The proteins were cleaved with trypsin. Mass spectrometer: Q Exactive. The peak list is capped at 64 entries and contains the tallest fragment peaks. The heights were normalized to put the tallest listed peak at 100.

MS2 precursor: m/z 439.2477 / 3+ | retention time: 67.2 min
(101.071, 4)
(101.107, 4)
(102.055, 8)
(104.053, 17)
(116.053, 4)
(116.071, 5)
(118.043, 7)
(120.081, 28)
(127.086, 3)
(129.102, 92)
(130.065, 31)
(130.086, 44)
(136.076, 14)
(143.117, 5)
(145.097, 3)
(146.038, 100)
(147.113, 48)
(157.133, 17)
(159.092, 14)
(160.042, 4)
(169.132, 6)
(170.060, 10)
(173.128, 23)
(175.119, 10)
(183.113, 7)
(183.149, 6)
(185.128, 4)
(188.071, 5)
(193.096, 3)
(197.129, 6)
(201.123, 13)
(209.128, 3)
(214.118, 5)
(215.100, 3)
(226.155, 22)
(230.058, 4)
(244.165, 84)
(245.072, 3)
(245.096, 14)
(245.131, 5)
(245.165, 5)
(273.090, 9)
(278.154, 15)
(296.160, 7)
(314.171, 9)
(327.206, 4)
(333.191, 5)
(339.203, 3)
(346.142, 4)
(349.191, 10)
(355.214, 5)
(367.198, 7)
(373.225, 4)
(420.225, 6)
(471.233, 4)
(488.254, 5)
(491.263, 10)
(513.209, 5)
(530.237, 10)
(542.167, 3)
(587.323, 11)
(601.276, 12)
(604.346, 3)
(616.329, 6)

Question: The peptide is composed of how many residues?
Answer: Residue count: 12.

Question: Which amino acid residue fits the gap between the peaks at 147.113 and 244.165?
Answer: Difference 97.052, in line with proline (P) (residue mass 97.053).

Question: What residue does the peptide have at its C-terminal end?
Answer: Residue: lysine (K).

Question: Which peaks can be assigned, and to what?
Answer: 147.113 = y1 | 244.165 = y2 | 616.329 = y6 | 373.225 = b3 | 488.254 = b4 | 587.323 = b5 | 129.102 = y1-H2O | 130.086 = y1-NH3 | 226.155 = y2-H2O | 355.214 = b3-H2O | 101.107 = a1 | 346.142 = internal MDV | 104.053 = immonium M

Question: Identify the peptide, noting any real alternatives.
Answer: KLMDVLSLGDPK, near certain

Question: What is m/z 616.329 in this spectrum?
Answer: m/z 616.329 is y6: the last 6 residues (SLGDPK), charge 1+.